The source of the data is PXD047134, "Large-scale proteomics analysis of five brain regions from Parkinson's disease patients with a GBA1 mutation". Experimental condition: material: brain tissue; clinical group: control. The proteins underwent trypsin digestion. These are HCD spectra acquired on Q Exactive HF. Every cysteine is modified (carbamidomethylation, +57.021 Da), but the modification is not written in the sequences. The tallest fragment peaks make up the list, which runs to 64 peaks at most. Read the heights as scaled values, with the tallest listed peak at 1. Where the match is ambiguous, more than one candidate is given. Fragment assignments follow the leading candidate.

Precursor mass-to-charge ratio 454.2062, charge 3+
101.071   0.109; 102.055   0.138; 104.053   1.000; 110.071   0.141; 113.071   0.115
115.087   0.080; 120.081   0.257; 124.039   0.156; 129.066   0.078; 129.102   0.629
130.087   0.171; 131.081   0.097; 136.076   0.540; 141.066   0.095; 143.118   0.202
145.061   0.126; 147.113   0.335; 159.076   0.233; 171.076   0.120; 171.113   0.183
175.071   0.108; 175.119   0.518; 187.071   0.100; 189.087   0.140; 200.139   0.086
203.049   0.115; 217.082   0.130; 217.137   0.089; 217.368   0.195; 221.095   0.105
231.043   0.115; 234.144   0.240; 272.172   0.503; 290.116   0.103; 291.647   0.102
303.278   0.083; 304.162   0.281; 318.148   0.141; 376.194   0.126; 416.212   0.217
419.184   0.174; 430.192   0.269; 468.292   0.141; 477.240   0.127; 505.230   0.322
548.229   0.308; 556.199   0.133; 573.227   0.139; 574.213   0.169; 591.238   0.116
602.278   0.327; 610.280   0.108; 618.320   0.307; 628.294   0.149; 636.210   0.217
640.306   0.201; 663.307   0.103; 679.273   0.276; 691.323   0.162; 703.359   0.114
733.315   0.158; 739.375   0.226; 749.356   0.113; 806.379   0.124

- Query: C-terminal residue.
  K, lysine.

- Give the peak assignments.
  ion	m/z
y(1) +K	147.113
y(4) +GPD	416.212
y(6) +GE	602.278
y(7) +M	733.315
b(2) +KA	200.139
b(4) +DD	430.192
b(6) +PT	628.294
y(1)-H2O	129.102
y(1)-NH3	130.087
b(6)-H2O	610.280
TMG internal	290.116
immonium E	102.055
immonium M	104.053

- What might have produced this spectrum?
  KADDPTMGEGPDK, probability 0.99